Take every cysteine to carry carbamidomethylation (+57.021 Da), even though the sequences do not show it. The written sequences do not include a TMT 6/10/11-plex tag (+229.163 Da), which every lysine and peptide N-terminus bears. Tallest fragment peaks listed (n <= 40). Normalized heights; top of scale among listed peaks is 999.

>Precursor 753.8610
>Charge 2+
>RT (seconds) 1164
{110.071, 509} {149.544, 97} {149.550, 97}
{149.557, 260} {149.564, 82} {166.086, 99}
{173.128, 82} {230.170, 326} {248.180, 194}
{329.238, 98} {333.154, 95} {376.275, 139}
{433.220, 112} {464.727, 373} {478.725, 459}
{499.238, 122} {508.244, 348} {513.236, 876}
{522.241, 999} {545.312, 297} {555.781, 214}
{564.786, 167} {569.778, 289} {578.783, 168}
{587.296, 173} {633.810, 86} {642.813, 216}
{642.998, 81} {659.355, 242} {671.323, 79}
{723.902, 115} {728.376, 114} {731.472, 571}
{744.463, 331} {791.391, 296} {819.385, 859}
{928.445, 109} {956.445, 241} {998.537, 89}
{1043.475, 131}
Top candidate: VTDNCHSLQGF (secure)
Modifications: only the fixed ones
Calculated monoisotopic mass: 1505.7136 Da
Mass error: -4.1 ppm
Share of listed intensity explained: 63%
Bond coverage: 9 of 10
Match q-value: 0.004
Precursor neutral mass: 1505.707 Da
Residues the ladder does not order: T2-D3
Assignments: b7^2 522.241, b7-H2O^2 513.236, b5 819.385, immonium H 110.071, b6^2 478.725, intact tag 230.170, b3 545.312, a5 791.391, b8-H2O^2 569.778, b4 659.355, b6 956.445, b9^2 642.813, b8^2 578.783, b7 1043.475, a6 928.445, y1 166.086, b1 329.238, y3-H2O 333.154, b9-H2O^2 633.810, b10^2 671.323

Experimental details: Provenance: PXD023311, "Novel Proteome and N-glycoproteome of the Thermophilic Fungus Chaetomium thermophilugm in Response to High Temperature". The analysed material came from Thermochaetoides thermophila. Sample conditions: strain: CGMCC 3.17990; material: mycelium; medium: CCM medium; time: 3 days growth; temperature: 30, 50 and 55 °C mixed in one TMT set; fraction: 13. Digestion enzyme: trypsin. Instrument: Q Exactive Plus; fragmentation: HCD.